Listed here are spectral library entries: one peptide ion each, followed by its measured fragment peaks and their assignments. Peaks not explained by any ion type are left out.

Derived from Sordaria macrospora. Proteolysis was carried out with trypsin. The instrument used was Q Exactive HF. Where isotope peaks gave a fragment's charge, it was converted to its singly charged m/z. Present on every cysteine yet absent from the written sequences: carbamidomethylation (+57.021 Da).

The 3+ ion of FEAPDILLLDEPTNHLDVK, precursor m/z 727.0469
246.182 34 y2
249.124 90 a2
277.119 100 b2
284.125 13 internal-APD
326.172 52 internal-PDI
340.260 4 internal-ILL
342.202 11 internal-DIL
348.157 14 b3
361.209 3 y3
397.208 6 internal-APDI
439.256 21 internal-PDIL
552.342 16 internal-PDILL
611.350 3 y5
678.315 7 internal-PTNHLD
923.503 19 y8
1034.521 3 y9-18
1052.534 8 y9
1167.564 15 y10
1280.645 19 y11
1393.727 6 y12
1506.798 3 y13
Reliability: 0.99